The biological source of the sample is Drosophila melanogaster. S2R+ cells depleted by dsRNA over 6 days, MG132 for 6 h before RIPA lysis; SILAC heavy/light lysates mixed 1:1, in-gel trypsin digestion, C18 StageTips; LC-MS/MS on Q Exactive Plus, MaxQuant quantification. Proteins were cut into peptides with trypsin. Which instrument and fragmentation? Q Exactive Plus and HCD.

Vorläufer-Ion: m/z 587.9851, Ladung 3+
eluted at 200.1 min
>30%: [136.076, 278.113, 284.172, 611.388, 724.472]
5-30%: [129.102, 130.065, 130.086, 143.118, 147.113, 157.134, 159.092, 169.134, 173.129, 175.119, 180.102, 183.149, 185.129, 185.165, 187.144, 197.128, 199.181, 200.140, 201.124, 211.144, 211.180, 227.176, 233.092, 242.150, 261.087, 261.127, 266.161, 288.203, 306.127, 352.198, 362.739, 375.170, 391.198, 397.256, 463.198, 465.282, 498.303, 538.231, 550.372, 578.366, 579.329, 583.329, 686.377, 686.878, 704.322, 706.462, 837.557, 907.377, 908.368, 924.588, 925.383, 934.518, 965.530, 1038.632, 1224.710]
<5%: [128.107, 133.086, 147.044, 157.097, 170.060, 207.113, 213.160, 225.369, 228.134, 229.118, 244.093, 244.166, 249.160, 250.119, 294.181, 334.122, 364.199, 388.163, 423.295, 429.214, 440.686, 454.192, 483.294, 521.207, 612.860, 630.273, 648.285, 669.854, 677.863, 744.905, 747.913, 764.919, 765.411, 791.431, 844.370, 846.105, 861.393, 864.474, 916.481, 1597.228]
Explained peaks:
147.113 → y1 +K
284.172 → y2 +H
397.256 → y3 +L
498.303 → y4 +T
611.388 → y5 +L
724.472 → y6 +L
362.739 → y6^2+
837.557 → y7 +I
924.588 → y8 +S
1038.632 → y9 +N
1224.710 → y10 +W
612.860 → y10^2+
686.377 → y11^2+ +M[+15.9949]
278.113 → b2 +YN
391.198 → b3 +I
538.231 → b4 +M[+15.9949]
925.383 → b7 +WNS
129.102 → y1-18
130.086 → y1-17
266.161 → y2-18
706.462 → y6-18
677.863 → y11-17^2+
791.431 → y13-17^2+
261.087 → b2-17
521.207 → b4-17
861.393 → b7-64
907.377 → b7-18
908.368 → b7-17
250.119 → a2
173.129 → int. SI-28
199.181 → int. IL-28
200.140 → int. NI-28
201.124 → int. SI
227.176 → int. IL
228.134 → int. NI
261.127 → int. IM[+15.9949]
306.127 → int. M[+15.9949]W-28
334.122 → int. M[+15.9949]W
352.198 → int. TLH
375.170 → int. NIM[+15.9949]
388.163 → int. WNS
465.282 → int. LTLH
136.076 → Imm-Y
159.092 → Imm-W
686.878 → y11^2+ M+1
Match: YNIM[+15.9949]WNSILLTLHK
Estimated confidence: firm, 99%
Modifications: oxidation on M4
Monoisotopic mass: 1760.9284 Da
Mass error: +2.9 ppm
Bonds covered: 12 of 13
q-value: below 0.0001
Measured neutral mass: 1760.933 Da